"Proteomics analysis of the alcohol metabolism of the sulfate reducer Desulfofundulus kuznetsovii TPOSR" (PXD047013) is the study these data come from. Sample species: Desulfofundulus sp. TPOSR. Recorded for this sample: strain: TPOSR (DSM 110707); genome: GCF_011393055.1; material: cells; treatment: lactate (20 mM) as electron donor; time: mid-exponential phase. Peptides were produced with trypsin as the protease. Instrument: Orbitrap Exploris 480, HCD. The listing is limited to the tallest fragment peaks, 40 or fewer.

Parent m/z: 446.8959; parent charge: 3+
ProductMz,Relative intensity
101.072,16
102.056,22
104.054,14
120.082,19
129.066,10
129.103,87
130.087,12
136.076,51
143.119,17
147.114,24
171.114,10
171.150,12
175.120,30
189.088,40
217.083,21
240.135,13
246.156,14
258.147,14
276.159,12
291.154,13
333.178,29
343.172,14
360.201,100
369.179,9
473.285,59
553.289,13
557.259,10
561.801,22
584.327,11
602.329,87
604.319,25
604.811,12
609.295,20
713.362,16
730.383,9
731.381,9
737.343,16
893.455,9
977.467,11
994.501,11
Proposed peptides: {"SEKTYQEINAR": 0.99}
Mods: none; Formula: C56H91N17O21; Monoisotopic mass: 1337.6575 Da; Precursor mass error: +6.2 ppm; Matched intensity: 65%; Backbone bonds with an ion: 9 of 10; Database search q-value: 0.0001; Protein match: Uncharacterized conserved protein, DUF39 family (SAMN02745219_02792, A0A1M6K6F4); Residues: 2-12; Observed mass: 1337.666 Da
Peak identities:
360.201: y3
602.329: y5
473.285: y4
136.076: imm. Y
189.088: a2
175.120: y1
102.056: imm. E
561.801: y9++
217.083: b2
609.295: b5
713.362: y6-NH3
737.343: b6
101.072: imm. Q
246.156: y2
343.172: y3-NH3
258.147: internal EK
240.135: internal EK-H2O
553.289: y9-NH3++
977.467: y8-NH3
994.501: y8
730.383: y6
369.179: b6++
893.455: y7